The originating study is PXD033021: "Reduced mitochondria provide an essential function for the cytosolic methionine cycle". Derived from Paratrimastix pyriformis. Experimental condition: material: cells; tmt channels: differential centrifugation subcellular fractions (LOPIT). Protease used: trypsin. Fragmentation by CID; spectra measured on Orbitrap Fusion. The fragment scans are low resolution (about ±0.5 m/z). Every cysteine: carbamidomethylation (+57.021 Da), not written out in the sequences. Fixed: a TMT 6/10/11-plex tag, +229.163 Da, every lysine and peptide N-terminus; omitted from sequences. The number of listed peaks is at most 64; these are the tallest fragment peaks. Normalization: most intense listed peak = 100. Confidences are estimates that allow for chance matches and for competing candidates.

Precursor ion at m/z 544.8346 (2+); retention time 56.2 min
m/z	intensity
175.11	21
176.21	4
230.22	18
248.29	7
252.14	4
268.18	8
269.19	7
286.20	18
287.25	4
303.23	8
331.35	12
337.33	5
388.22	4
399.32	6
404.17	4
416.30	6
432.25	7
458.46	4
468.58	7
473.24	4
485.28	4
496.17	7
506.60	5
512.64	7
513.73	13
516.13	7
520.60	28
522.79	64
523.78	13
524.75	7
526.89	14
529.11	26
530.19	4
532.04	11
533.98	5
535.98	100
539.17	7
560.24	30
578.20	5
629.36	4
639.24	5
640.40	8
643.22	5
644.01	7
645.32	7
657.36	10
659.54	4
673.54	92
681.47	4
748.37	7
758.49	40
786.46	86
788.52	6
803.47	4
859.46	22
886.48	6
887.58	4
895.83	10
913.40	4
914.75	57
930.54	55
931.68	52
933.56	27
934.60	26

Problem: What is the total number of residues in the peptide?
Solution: Residues: 7.

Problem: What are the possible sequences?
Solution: TTQLIQR
Posterior probability: 99%

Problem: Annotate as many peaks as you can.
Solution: 175.11 y1, 286.20 y2-NH3, 331.35 b1, 399.32 y3-NH3, 404.17 a2, 416.30 y3, 432.25 b2, 529.11 y4, 530.19 y4 M+1, 535.98 precursor-H2O(2+), 560.24 b3, 640.40 y5-NH3, 657.36 y5, 673.54 b4, 758.49 y6, 786.46 b5, 914.75 b6

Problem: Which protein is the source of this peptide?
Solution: Endoplasmic reticulum transmembrane protein (PAPYR_4311, A0ABQ8US69), residues 119 to 125.

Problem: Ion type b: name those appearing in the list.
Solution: b1, b2, b3, b4, b5 and b6.

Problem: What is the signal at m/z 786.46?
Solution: The ion at m/z 786.46 is b5, corresponding to the first 5 residues (TTQLI), charge 1+.

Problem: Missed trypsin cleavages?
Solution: Count: 0.